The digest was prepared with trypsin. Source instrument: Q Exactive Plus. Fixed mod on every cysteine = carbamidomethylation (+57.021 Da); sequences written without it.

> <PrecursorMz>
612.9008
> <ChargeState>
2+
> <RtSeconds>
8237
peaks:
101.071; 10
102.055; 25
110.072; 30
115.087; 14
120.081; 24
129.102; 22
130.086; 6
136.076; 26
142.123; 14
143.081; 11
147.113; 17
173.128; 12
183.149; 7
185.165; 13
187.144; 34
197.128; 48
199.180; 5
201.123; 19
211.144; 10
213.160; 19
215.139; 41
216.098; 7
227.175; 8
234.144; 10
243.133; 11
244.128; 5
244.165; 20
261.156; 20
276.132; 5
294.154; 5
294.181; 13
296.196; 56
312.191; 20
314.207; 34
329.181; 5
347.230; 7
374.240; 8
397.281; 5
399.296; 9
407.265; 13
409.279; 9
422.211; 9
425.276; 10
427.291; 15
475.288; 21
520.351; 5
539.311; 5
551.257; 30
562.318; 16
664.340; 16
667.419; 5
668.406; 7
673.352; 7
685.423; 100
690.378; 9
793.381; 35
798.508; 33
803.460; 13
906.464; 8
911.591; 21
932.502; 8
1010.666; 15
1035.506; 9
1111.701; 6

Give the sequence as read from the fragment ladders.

In neutral form, the 2+ precursor at m/z 612.9008 has a mass of 1223.787 Da.

Starting from water plus a proton (19.018), the y series reads from the C-terminus:
y1 147.113: +128.095 = K
y2 261.156: +114.043 = N
y3 374.240: +113.084 = L/I
y4 475.288: +101.048 = T
y6 685.423: +210.135 = a gap (could be L/I + P, in either order)
y7 798.508: +113.085 = L/I
y8 911.591: +113.083 = L/I
y9 1010.666: +99.075 = V
y10 1111.701: +101.035 = T
How far from the last y ion to MH+? 113.09 = L/I

The b series goes from the N-terminus, and its starting value is a proton (1.007):
b2 215.139: +214.132 = a gap (could be L/I + T, in either order)
b3 314.207: +99.068 = V
b4 427.291: +113.084 = L/I

Together the steps give LTVLL<210.135>TLNK, with each open stretch written as its mass. Each L may be isoleucine.

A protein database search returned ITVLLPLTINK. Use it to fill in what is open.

- PL: calculated 210.137, observed 210.135
Total: 1223.785 Da calculated, 1223.787 Da from the precursor.

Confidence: 0.99
Annotated peaks: 685.42 (y6); 296.20 (b3-18); 197.13 (b2-18); 215.14 (b2); 314.21 (b3); 187.14 (a2); 798.51 (y7); 129.10 (y1-18); 475.29 (y4); 911.59 (y8); 261.16 (y2); 312.19 (PLT internal); 201.12 (TV internal); 213.16 (VL internal); 147.11 (y1); 427.29 (b4); 1010.67 (y9); 185.17 (VL-28 internal); 294.18 (PLT-18 internal); 173.13 (TV-28 internal); 211.14 (LP internal); 425.28 (LPLT internal); 409.28 (b4-18); 399.30 (a4); 227.18 (LL internal); 374.24 (y3); 183.15 (LP-28 internal); 1111.70 (y10); 130.09 (y1-17); 329.18 (TIN internal); 199.18 (LL-28 internal); 667.42 (y6-18); 244.13 (y2-17)